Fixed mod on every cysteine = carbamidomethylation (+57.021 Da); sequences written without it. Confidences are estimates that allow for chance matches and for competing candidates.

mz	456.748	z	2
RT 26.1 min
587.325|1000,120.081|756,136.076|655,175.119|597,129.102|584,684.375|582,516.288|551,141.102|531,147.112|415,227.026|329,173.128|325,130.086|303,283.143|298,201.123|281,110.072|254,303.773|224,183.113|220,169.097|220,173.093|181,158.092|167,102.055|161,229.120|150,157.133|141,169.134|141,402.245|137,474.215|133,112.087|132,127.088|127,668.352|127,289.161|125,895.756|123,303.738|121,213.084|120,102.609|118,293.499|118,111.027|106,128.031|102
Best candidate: LDPANINR
Reliability: 99%
Other possibilities: none found
Calculated mass: 911.4825 Da | Bonds covered: 6 of 7 | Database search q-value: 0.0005 | Stretches of unproven order: L1-D2
Fragment ions:
- y5, 587.33
- y1, 175.12
- y6, 684.38
- y4, 516.29
- a2, 201.12
- y1-NH3, 158.09
- b2, 229.12
- y3, 402.25
- Imm-R-NH3, 112.09
- y2, 289.16

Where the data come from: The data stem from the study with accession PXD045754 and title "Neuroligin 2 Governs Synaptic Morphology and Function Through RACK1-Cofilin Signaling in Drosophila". The sample analysed here came from Drosophila melanogaster. Recorded for this sample: extract: affinity pull-down. Cleaved with trypsin. MS instrument: Q Exactive | fragmentation: HCD.